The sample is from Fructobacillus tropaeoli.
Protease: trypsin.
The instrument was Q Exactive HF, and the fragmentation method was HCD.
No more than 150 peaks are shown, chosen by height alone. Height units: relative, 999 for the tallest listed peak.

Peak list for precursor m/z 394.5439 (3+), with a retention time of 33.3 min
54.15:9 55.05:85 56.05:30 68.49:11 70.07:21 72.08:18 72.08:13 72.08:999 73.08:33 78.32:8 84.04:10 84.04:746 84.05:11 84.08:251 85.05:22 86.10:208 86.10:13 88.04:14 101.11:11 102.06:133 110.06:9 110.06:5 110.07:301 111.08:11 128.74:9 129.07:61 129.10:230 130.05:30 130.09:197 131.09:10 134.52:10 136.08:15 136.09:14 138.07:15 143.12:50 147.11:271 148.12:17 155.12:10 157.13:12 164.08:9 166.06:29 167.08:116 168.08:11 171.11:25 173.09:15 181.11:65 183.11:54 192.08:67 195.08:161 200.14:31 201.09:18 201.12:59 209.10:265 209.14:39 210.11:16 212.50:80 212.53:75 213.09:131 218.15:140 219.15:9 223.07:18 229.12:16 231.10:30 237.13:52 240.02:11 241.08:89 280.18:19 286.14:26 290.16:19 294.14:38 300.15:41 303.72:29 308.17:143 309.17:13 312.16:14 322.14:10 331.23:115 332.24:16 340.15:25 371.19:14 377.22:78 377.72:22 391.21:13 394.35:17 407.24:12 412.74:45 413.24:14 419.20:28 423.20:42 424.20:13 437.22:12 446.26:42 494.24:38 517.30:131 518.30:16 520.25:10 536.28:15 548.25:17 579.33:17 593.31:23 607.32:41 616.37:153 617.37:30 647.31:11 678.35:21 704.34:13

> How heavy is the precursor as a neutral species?
With 1.00728 as the proton mass, (m/z − 1.00728) × 3 = 1180.610 Da.

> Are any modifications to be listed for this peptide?
Nope.

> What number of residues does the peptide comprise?
Residue count: 11.

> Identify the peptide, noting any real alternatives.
{"EEVAHVADLAK": "99%"}

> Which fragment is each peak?
72.08 -> imm(V) | 73.08 -> imm(V) 13C | 84.04 -> imm(E-H2O) | 84.08 -> imm(K-NH3) | 85.05 -> imm(E-H2O) 13C | 86.10 -> imm(L/I) | 88.04 -> imm(D) | 101.11 -> imm(K) | 102.06 -> a1 | 110.07 -> imm(H) | 111.08 -> imm(H) 13C | 129.10 -> y1-H2O | 130.09 -> y1-NH3 | 131.09 -> y1-NH3 13C | 143.12 -> internal-VA-CO | 147.11 -> y1 | 148.12 -> y1 13C | 171.11 -> internal-VA | 181.11 -> internal-AH-CO | 200.14 -> y2-H2O | 201.12 -> y2-NH3 | 209.10 -> internal-AH | 209.14 -> internal-HV-CO | 210.11 -> internal-AH 13C | 218.15 -> y2 | 219.15 -> y2 13C | 229.12 -> internal-EV | 231.10 -> a2 | 237.13 -> internal-HV | 241.08 -> b2-H2O | 286.14 -> internal-VAD | 300.15 -> internal-EVA | 308.17 -> internal-VAH | 309.17 -> internal-VAH 13C | 331.23 -> y3 | 332.24 -> y3 13C | 340.15 -> b3-H2O | 371.19 -> internal-ADLA | 377.22 -> y7++ | 377.72 -> y7++ 13C | 407.24 -> internal-VAHV | 412.74 -> y8++ | 413.24 -> y8++ 13C | 423.20 -> internal-HVAD | 424.20 -> internal-HVAD 13C | 437.22 -> internal-EVAH | 446.26 -> y4 | 517.30 -> y5 | 548.25 -> b5-H2O | 616.37 -> y6 | 617.37 -> y6 13C

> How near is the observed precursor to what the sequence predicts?
We calculate m/z 394.5435, so the error is +0.9 ppm.

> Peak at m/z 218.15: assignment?
m/z 218.15 is due to y2, that is, the last 2 residues (AK), charge 1+.

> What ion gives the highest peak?
Assignment for m/z 72.08: imm(V), i.e. the immonium ion of valine.